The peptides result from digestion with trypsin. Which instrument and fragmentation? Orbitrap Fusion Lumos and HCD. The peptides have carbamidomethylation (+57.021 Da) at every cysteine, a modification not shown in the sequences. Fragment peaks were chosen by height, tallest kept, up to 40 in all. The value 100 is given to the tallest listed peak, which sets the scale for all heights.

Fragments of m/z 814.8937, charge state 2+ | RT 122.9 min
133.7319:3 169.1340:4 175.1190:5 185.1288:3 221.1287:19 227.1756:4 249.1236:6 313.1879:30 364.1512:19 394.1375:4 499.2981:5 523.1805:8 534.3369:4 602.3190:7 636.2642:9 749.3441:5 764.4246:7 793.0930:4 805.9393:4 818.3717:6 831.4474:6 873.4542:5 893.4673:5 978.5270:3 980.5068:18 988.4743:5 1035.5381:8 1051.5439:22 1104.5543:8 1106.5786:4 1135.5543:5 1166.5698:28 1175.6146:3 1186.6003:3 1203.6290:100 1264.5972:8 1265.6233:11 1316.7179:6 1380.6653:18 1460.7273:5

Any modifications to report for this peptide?
No modification to report.

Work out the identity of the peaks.
175.1190 y1 +R, 534.3369 y4 +FVI, 764.4246 y6 +TE, 893.4673 y7 +E, 980.5068 y8 +S, 1051.5439 y9 +A, 1166.5698 y10 +D, 1380.6653 y12 +DV, 249.1236 b2 +TF, 364.1512 b3 +D, 221.1287 a2

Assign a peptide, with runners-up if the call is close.
  TFDVDASETEFVIR (prob. 0.99)
Further peaks fit a co-eluting peptide: LAQIPAGFANFPAGVR, 2+, precursor 814.95. Ions: 185.1288 b2, 313.1879 b3, 499.2981 y5, 831.4474 y8, 1035.5381 y10, 1106.5786 y11, 1203.6290 y12, 1316.7179 y13